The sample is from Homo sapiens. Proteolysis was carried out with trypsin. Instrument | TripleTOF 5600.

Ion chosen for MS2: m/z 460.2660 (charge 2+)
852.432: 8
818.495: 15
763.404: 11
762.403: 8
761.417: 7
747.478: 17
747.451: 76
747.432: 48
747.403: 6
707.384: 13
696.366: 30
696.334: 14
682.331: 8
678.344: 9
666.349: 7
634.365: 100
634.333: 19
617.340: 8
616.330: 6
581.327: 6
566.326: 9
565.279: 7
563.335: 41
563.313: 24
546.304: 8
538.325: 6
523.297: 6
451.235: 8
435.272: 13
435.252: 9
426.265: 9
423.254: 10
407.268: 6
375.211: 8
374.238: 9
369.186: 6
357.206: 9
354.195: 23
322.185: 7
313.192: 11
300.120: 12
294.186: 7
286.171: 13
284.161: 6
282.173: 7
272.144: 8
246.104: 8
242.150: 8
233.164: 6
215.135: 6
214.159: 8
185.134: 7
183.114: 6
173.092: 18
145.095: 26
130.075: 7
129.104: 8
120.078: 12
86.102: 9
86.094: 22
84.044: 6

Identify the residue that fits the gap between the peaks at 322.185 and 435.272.
They sit 113.087 apart, and that matches leucine or isoleucine (L/I) (residue mass 113.084).

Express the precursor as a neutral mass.
918.517 Da, which is the difference m/z − 1.00728 multiplied by 2.

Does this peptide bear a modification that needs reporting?
No, none.

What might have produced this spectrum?
1. TALAQIFR	99%

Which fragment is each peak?
322.185 [y2], 435.272 [y3], 563.335 [y4], 282.173 [y4++], 634.365 [y5], 747.451 [y6], 818.495 [y7], 173.092 [b2], 286.171 [b3], 357.206 [b4], 546.304 [y4-NH3], 617.340 [y5-NH3], 581.327 [b6-NH3], 145.095 [a2], 242.150 [QI internal], 84.044 [imm(Q-NH3)], 86.094 [imm(L/I)], 120.078 [imm(F)]

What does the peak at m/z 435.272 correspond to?
Identity of m/z 435.272: y3 - the last 3 residues (IFR), charge 1+.

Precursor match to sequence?
The deviation from the calculated m/z of 460.2716 is -12.2 ppm.

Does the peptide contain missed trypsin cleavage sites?
Zero.